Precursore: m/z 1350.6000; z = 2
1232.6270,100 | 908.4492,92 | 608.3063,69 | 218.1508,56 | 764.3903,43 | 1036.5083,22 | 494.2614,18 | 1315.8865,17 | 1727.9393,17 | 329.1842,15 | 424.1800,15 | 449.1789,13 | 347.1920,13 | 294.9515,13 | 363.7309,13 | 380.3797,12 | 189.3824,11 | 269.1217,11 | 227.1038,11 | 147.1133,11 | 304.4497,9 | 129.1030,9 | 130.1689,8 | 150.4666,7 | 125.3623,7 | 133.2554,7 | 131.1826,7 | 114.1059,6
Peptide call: (ac)-NVSYC(cam)GVLDEEC(cam)PVQGSGVNFEAK
Chance of being right: 0.90
PTMs: acetylation on the N-terminus, carbamidomethylation on C5 and carbamidomethylation on C12
Molecular formula: C114H174N30O42S2
Monoisotopic mass: 2699.1843 Da
Explained intensity: 71%
Backbone bonds with an ion: 9 of 23
From protein: Voltage-dependent L-type calcium channel subunit beta-3 (CACNB3, P54284)
Protein positions: 67-90
Precursor neutral mass: 2699.185 Da
Ions assigned: 129.10 -> y1-H2O | 147.11 -> y1 | 218.15 -> y2 | 329.18 -> y3-H2O | 347.19 -> y3 | 494.26 -> y4 | 608.31 -> y5 | 764.39 -> y7 | 908.45 -> y9 | 1036.51 -> y10 | 1232.63 -> y12

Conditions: Sample from Homo sapiens. The method of fragmentation was HCD.